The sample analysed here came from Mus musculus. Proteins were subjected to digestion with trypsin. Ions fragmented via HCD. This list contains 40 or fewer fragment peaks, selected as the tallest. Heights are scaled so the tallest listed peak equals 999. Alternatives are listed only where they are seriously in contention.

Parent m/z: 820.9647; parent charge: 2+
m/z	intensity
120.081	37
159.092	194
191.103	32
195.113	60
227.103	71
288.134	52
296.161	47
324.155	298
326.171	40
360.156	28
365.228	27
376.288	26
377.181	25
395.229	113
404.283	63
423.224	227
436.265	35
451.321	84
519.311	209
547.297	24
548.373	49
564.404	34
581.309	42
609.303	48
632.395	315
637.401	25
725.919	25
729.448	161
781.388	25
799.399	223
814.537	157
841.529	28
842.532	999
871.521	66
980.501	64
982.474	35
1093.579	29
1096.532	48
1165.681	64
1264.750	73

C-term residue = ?
That is alanine (A).

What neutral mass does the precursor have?
1639.915 Da, i.e. (m/z − 1.00728) × 2.

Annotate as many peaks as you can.
b5+ 842.532
b3+ 632.395
int PPE 324.155
int PPEV 423.224
y7+ 799.399
b2+ 519.311
W immonium 159.092
b4+ 729.448
a5+ 814.537
b9+ 1264.750
int PE 227.103
b8+ 1165.681
b1+ 404.283
int PP 195.113
int WT 288.134
int PPEVW 609.303
int DLP 326.171
y2+ 191.103
a1+ 376.288
y7-H2O+ 781.388
y3+ 377.181

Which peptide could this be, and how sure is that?
(+304.21)-VDLPLPPEVWTA
Reliability: 99%

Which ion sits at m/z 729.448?
m/z 729.448 is assigned as b4+, that is, the first 4 residues (VDLP), charge 1+.

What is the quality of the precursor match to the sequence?
The error is +0.2 ppm relative to the theoretical m/z of 820.9646.